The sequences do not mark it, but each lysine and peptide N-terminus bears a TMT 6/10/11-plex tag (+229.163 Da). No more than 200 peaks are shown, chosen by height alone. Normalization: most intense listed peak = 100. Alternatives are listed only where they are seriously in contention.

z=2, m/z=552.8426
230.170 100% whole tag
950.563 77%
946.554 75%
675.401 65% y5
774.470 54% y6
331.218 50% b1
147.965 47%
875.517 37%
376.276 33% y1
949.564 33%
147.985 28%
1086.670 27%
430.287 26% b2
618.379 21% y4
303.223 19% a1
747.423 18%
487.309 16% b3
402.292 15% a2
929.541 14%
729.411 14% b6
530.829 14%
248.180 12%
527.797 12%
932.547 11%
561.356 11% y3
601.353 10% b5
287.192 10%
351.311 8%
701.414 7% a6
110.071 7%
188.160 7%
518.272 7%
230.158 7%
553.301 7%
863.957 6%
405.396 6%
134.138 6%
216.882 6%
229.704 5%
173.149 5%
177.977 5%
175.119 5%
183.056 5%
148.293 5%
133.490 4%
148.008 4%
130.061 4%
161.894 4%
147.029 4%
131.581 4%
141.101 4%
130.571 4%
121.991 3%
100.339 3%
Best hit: TVGGGQK (near certain, 99%)
PTMs: only the fixed ones
Mass error: +0.2 ppm
Share of listed intensity explained: 45%
Source protein: Procollagen-lysine,2-oxoglutarate 5-dioxygenase 3 (PLOD3, A0A8P0PBE3)
Protein's organism: Canis lupus
Stretches of unproven order: none

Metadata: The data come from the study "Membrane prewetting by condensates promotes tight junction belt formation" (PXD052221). The material is from Canis lupus familiaris. Conditions of this sample: strain: MDCK-II. Digestion of the proteins employed trypsin. The instrument was Orbitrap Fusion Lumos.